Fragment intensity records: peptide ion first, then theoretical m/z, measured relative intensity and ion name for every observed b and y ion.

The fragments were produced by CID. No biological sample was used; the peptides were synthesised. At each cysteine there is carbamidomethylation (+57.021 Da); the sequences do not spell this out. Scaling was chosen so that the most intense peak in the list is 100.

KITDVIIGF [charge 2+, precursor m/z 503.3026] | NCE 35
166.09 22 y1+
223.11 57 y2+
242.19 2 b2+
336.19 42 y3+
343.23 5 b3+
392.25 5 b7++
420.76 15 b8++
449.28 35 y4+
458.26 5 b4+
548.34 5 y5+
557.33 40 b5+
663.37 4 y6+
670.41 67 b6+
764.42 4 y7+
783.50 100 b7+
840.52 35 b8+

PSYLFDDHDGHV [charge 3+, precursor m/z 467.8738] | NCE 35
156.59 7 y3++
185.09 13 b2+
255.15 40 y2+
282.63 15 y5++
312.17 7 y3+
340.14 48 y6++
348.16 7 b3+
397.66 12 y7++
427.19 12 y4+
461.24 23 b4+
471.19 4 y8++
488.21 2 b8++
527.73 30 y9++
545.73 8 b9++
564.25 10 y5+
574.24 2 b10++
608.31 14 b5+
609.26 89 y10++
642.77 53 b11++
652.78 100 y11++
679.28 2 y6+
723.33 17 b6+
794.31 9 y7+
838.36 4 b7+
941.37 11 y8+
1054.46 2 y9+

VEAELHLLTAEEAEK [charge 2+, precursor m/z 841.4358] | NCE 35
276.16 2 y2+
300.16 3 b3+
347.19 8 y3+
429.20 7 b4+
476.24 11 y4+
502.27 1 y9++
542.28 5 b5+
570.80 13 y10++
603.82 2 b11++
605.28 13 y5+
627.34 11 y11++
668.34 2 b12++
676.31 24 y6+
679.34 39 b6+
691.86 6 y12++
703.86 2 b13++
727.38 81 y13++
768.38 2 b14++
777.36 60 y7+
792.43 73 b7+
890.45 88 y8+
905.51 37 b8+
1003.53 81 y9+
1006.56 16 b9+
1077.59 8 b10+
1140.59 100 y10+
1206.64 19 b11+
1253.67 27 y11+
1335.68 17 b12+
1382.72 4 y12+
1406.72 11 b13+
1453.75 6 y13+
1535.76 18 b14+

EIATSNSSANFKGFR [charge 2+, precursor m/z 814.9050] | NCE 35
314.17 4 b3+
322.19 6 y2+
379.21 48 y3+
415.22 6 b4+
463.75 4 y8++
502.25 6 b5+
507.30 30 y4+
564.28 8 y10++
607.80 12 y11++
616.29 4 b6+
625.80 6 b12++
654.37 28 y5+
658.32 62 y12++
693.84 100 y13++
703.33 10 b7+
727.85 8 b14++
750.38 64 y14++
768.42 36 y6+
790.36 8 b8+
839.45 28 y7+
861.39 4 b9+
926.48 34 y8+
975.44 4 b10+
1013.52 34 y9+
1122.51 6 b11+
1127.56 32 y10+
1214.59 38 y11+
1250.60 4 b12+
1315.64 16 y12+
1386.68 16 y13+
1454.69 12 b14+

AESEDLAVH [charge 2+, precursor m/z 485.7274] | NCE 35
156.08 5 y1+
201.09 35 b2+
255.15 3 y2+
288.12 4 b3+
326.18 12 y3+
342.17 2 y6++
385.69 14 y7++
417.16 4 b4+
439.27 9 y4+
450.21 5 y8++
532.19 4 b5+
554.29 15 y5+
645.27 5 b6+
683.34 19 y6+
716.31 2 b7+
770.37 100 y7+
815.38 2 b8+

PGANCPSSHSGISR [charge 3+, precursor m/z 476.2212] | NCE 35
155.08 6 b2+
226.12 6 b3+
262.15 4 y2+
328.68 14 y6++
340.16 10 b4+
372.19 4 y7++
375.24 2 y3+
432.26 26 y4+
454.69 14 b9++
464.24 52 y9++
498.20 12 b10++
500.19 8 b5+
519.29 42 y5+
526.71 6 b11++
544.25 16 y10++
583.26 10 b12++
601.27 20 y11++
636.79 34 y12++
656.35 24 y6+
665.30 100 y13++
684.28 2 b7+
743.38 6 y7+
771.31 6 b8+
830.41 2 y8+
927.46 8 y9+

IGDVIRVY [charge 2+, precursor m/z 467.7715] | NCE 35
171.11 12 b2+
182.08 22 y1+
281.15 12 y2+
286.14 32 b3+
327.70 5 b6++
377.23 9 b7++
382.72 2 y6++
385.21 36 b4+
411.23 1 y7++
437.25 43 y3+
498.29 15 b5+
550.33 100 y4+
649.40 26 y5+
654.39 20 b6+
753.46 43 b7+
764.43 47 y6+
821.45 39 y7+

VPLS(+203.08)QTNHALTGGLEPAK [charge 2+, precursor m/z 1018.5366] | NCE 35
310.21 3 b3+
315.20 94 y3+
444.25 24 y4+
557.33 8 y5+
614.35 21 y6+
654.85 2 y13++
671.37 82 y7+
683.35 2 b11++
718.88 10 y14++
728.38 3 b5+
740.38 34 b13++
772.42 100 y8+
796.92 3 b14++
829.43 10 b6+
861.44 8 b15++
863.93 36 y15++
885.50 93 y9+
920.48 22 y16++
943.47 5 b7+
945.48 9 b17++
956.54 98 y10+
969.00 50 y17++
1080.53 15 b8+
1093.60 84 y11+
1151.57 13 b9+
1207.64 62 y12+
1264.65 24 b10+
1308.69 80 y13+
1365.70 11 b11+
1422.72 7 b12+
1436.75 26 y14+
1479.74 5 b13+
1592.83 15 b14+
1721.87 84 b15+
1726.86 5 y15+
1839.94 8 y16+
1889.96 1 b17+

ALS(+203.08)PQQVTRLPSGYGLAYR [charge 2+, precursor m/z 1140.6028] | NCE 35
409.22 5 y3+
522.30 3 y4+
579.32 4 y5+
592.82 2 b9++
626.84 1 y11++
726.90 4 y13++
742.39 7 y6+
769.91 2 b13++
790.93 4 y14++
799.41 10 y7+
851.44 2 b14++
854.96 1 y15++
886.44 9 y8+
903.49 36 y16++
936.50 2 b16++
983.49 100 y9+
1048.54 12 y17++
1053.55 3 b18++
1096.58 61 y10+
1105.08 5 y18++
1184.63 10 b9+
1252.68 1 y11+
1297.71 13 b10+
1353.73 3 y12+
1452.80 2 y13+
1481.80 4 b12+
1538.82 3 b13+
1580.85 2 y14+
1701.88 2 b14+
1758.90 2 b15+
1943.02 3 b17+

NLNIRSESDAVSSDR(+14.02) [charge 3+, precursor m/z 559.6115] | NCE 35
189.13 2 y1+
228.13 9 b2+
289.15 3 y5++
304.16 3 y2+
342.18 3 b3+
391.19 22 y3+
414.22 4 b7++
425.70 2 y8++
455.26 2 b4+
457.74 3 b8++
478.23 100 y4+
490.22 1 y9++
515.25 16 b9++
533.74 9 y10++
550.77 59 b10++
577.29 41 y5+
600.30 60 b11++
611.36 8 b5+
643.82 29 b12++
648.33 6 y6+
668.33 9 y12++
687.34 2 b13++
725.35 85 y13++
744.85 1 b14++
763.36 3 y7+
781.89 1 y14++
827.44 3 b7+
850.39 3 y8+
914.47 1 b8+
1029.50 2 b9+
1100.53 9 b10+

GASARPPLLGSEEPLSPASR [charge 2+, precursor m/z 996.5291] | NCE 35
430.24 7 y4+
443.24 18 b5+
504.29 1 b11++
517.27 5 y5+
540.29 1 b6+
565.28 1 y11++
630.36 1 y6+
681.85 1 b14++
726.89 2 y14++
727.41 91 y7+
738.40 1 b15++
750.43 5 b8+
775.41 32 y15++
781.91 2 b16++
830.44 2 b17++
853.47 5 y16++
856.45 31 y8+
863.51 11 b9+
865.96 2 b18++
888.98 9 y17++
909.47 2 b19++
920.53 6 b10+
932.50 19 y18++
968.02 14 y19++
985.49 4 y9+
1007.56 2 b11+
1072.53 4 y10+
1129.55 18 y11+
1136.61 44 b12+
1242.63 9 y12+
1265.65 100 b13+
1355.72 5 y13+
1362.70 1 b14+
1452.77 8 y14+
1475.79 16 b15+
1549.82 86 y15+
1562.82 22 b16+
1730.91 2 b18+
1817.94 11 b19+

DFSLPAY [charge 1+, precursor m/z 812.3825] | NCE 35
253.12 2 y2+
350.17 100 y3+
463.26 8 y4+
550.29 3 y5+
560.27 2 b5+
631.31 20 b6+